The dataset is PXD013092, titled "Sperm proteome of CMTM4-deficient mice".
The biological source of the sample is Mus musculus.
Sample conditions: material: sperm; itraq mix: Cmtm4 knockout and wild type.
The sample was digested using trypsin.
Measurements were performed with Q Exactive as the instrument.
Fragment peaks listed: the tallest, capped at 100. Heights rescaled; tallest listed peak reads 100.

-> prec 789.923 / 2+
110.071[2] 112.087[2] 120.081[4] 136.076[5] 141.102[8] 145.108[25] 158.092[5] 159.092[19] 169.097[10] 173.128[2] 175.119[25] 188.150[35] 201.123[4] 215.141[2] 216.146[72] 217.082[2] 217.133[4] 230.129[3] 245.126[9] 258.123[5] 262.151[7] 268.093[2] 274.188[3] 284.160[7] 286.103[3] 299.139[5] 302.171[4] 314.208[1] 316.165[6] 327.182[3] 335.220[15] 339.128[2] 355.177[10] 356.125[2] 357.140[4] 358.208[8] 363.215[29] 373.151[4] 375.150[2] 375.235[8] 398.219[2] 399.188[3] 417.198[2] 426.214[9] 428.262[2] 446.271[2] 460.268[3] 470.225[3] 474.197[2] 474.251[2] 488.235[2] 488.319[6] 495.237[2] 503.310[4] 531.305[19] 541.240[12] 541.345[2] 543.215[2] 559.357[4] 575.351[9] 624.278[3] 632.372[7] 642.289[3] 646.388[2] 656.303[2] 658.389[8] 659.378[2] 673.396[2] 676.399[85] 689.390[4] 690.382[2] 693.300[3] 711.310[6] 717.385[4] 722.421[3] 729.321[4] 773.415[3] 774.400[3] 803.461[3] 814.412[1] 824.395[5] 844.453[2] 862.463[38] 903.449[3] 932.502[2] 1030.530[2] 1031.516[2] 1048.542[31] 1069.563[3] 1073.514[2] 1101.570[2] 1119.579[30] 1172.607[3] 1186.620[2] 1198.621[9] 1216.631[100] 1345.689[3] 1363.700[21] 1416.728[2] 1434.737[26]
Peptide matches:
  [iTRAQ4plex]-AFPAWADTSILSR - confident
Formula: C70[13C]3H111N18[15N]O20
Monoisotopic mass: 1577.8324 Da
Intensity explained: 84%
Bonds covered: 11 of 12
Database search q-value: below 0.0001
From protein: Methylmalonate-semialdehyde/malonate-semialdehyde dehydrogenase [acylating], mitochondrial (Aldh6a1, Q9EQ20)
Species: Mus musculus
Observed mass: 1577.831 Da
Annotated peaks: 112.087: immonium R-NH3 | 120.081: immonium F | 141.102: internal PA-CO | 145.108: intact tag | 158.092: y(1)-NH3 | 159.092: immonium W | 169.097: internal PA | 173.128: internal SI-CO | 175.119: y(1) | 188.150: a(1) | 201.123: internal SI | 216.146: b(1) | 217.082: internal DT | 230.129: internal AW-CO | 245.126: y(2)-NH3 | 258.123: internal AW | 262.151: y(2) | 284.160: internal TSI-H2O | 302.171: internal TSI | 314.208: internal SIL | 316.165: internal FPA | 335.220: a(2) | 355.177: internal PAW | 358.208: y(3)-NH3 | 363.215: b(2) | 373.151: internal WAD | 375.150: internal ADTS | 375.235: y(3) | 417.198: internal DTSI | 426.214: internal PAWA | 460.268: b(3) | 474.197: internal WADT | 488.319: y(4) | 503.310: a(4) | 531.305: b(4) | 541.240: internal PAWAD | 575.351: y(5) | 642.289: internal PAWADT | 658.389: y(6)-H2O | 659.378: y(6)-NH3 | 676.399: y(6) | 689.390: a(5) | 717.385: b(5) | 773.415: y(7)-H2O | 774.400: y(7)-NH3 | 844.453: y(8)-H2O | 862.463: y(8) | 903.449: b(7) | 1030.530: y(9)-H2O | 1031.516: y(9)-NH3 | 1048.542: y(9) | 1073.514: b(9)-H2O | 1101.570: y(10)-H2O | 1119.579: y(10) | 1198.621: y(11)-H2O | 1216.631: y(11) | 1345.689: y(12)-H2O | 1363.700: y(12)